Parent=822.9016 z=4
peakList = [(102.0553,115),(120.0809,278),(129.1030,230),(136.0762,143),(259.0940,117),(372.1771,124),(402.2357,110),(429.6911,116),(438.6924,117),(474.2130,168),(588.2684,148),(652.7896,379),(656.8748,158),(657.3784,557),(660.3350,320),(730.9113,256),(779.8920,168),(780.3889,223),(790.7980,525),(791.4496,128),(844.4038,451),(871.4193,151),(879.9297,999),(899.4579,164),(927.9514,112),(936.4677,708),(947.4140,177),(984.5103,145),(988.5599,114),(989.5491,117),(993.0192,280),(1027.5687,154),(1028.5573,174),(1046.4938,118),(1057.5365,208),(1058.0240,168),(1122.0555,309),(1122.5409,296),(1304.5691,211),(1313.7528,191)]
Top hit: EAKGDLM[+15.9949]DAVEEILAETNRENANVGNSPSAK (90%)
PTMs: oxidation on M7
Molecular formula: C134H222N40O54S
Mass error: +6.0 ppm
Order not shown by the fragments: E1-D8, T17-V24, G25-S27, P28-K31
Fragment assignments: y4 at 402.2357, y7 at 660.3350, y15^2 at 779.8920, y16^2 at 844.4038, y17^2 at 879.9297, y18^2 at 936.4677, y19^2 at 993.0192, y20^2 at 1057.5365, y21^2 at 1122.0555, b8^2 at 438.6924, b9 at 947.4140, b9^2 at 474.2130, b10 at 1046.4938, b11^2 at 588.2684, b12 at 1304.5691, b12^2 at 652.7896, y1-H2O at 129.1030, y17-NH3^2 at 871.4193, y18-NH3^2 at 927.9514, y19-NH3^2 at 984.5103, b7-H2O^2 at 372.1771, b8-H2O^2 at 429.6911, a1 at 102.0553, int. EE at 259.0940, y15^2 iso1 at 780.3889

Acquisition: The material is from Desulfofundulus sp. TPOSR. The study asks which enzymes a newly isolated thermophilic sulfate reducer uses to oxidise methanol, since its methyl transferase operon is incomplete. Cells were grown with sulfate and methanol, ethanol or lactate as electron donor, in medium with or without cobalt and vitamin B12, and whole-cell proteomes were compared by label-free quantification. Recorded for this sample: strain: TPOSR (DSM 110707); genome: GCF_011393055.1; material: cells; treatment: lactate (20 mM) as electron donor; time: mid-exponential phase. The protease used was trypsin. For these measurements the instrument was Orbitrap Exploris 480 and fragmentation was done by HCD.